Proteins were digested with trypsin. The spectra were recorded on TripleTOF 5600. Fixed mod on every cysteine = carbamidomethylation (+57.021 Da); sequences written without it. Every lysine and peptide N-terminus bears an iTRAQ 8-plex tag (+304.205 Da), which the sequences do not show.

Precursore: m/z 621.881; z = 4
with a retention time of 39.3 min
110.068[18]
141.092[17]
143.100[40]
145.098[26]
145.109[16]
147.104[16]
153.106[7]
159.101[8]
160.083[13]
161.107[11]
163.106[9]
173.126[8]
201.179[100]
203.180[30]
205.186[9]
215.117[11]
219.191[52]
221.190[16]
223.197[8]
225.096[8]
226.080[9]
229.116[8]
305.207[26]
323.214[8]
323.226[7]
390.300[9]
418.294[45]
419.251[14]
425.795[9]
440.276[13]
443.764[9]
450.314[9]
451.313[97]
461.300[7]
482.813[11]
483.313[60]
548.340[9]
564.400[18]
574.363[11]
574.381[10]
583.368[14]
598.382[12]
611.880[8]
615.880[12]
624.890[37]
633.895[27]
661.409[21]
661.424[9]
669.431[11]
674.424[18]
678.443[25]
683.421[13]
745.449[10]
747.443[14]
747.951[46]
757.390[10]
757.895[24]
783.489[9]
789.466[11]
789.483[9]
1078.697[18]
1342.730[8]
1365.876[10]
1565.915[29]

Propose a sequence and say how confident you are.
IKDLSTVEALQNLK
Reliability: almost certain

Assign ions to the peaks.
* 229.116 = int DL
* 390.300 = a1
* 418.294 = b1
* 425.795 = b2^2
* 451.313 = y1
* 483.313 = b3^2
* 564.400 = y2
* 574.363 = b5-H2O^2
* 583.368 = b5^2
* 624.890 = b6-H2O^2
* 633.895 = b6^2
* 661.424 = y3-NH3
* 674.424 = b7-H2O^2
* 678.443 = y3
* 683.421 = b7^2
* 747.951 = b8^2
* 789.483 = y4-NH3
* 1078.697 = b4
* 1365.876 = b7
* 1565.915 = b9

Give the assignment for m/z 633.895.
The ion b6^2 gives the peak at m/z 633.895; it corresponds to the first 6 residues (IKDLST), charge 2+.

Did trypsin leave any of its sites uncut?
Uncut after K2; total 1.

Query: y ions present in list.
y1, y2 and y3.

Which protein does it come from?
Acidic leucine-rich nuclear phosphoprotein 32 family member E (Anp32e, P97822), residues 100 to 113.